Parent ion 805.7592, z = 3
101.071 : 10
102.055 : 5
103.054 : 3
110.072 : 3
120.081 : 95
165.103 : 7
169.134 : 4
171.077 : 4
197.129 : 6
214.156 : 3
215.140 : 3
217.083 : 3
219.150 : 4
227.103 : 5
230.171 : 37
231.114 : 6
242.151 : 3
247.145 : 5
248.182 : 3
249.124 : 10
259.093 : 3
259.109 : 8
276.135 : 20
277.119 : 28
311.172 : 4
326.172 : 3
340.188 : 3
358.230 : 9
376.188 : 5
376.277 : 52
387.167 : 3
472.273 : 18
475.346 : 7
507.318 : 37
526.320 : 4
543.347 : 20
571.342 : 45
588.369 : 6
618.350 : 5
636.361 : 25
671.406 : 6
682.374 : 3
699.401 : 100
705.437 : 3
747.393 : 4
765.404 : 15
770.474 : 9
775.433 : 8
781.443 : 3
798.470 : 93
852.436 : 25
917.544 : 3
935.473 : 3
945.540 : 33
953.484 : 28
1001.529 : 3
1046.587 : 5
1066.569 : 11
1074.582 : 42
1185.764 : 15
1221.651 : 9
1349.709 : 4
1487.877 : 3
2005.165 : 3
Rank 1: (tmt)-QNVQVFEFQLTSEEMK(tmt), firm
Modifications: a TMT 6/10/11-plex tag on the N-terminus and a TMT 6/10/11-plex tag on K16
Cleavages seen: 15 of 15
Observed mass: 2414.256 Da
Residues whose order the peaks leave open: none
Peak identities:
Q immonium 101.071
E immonium 102.055
F immonium 120.081
internal-LT-H2O 197.129
internal-QL-CO 214.156
internal-LT 215.140
internal-SE 217.083
internal-VF-CO 219.150
whole tag 230.171
internal-QL 242.151
internal-VF 247.145
internal-FE-CO 249.124
internal-EE 259.093
internal-FE-H2O 259.109
internal-FQ 276.135
internal-FE 277.119
b1 358.230
internal-VFE 376.188
y1 376.277
b2 472.273
y2 507.318
a3 543.347
b3 571.342
y3-H2O 618.350
y3 636.361
a4 671.406
b4-NH3 682.374
b4 699.401
y4-H2O 747.393
y4 765.404
a5 770.474
b5-NH3 781.443
b5 798.470
y5 852.436
a6 917.544
y6-H2O 935.473
b6 945.540
y6 953.484
a7 1046.587
y7 1066.569
b7 1074.582
b8 1221.651
b9 1349.709

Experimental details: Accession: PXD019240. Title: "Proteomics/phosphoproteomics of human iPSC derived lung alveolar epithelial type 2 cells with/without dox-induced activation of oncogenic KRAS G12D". The biological material was derived from Homo sapiens. Conditions of this sample: strain: iPSC line with NKX2-1 GFP and SFTPC tdTomato reporters; material: iPSC-derived alveolar epithelial type 2 cells; genotype: doxycycline-inducible KRAS G12D in AAVS1; extract: whole proteome; tmt mix: doxycycline vs vehicle. Enzymatic digestion was performed using trypsin. Mass spectrometer: Q Exactive HF-X. Charge deconvolution was applied to those fragments whose charge was readable.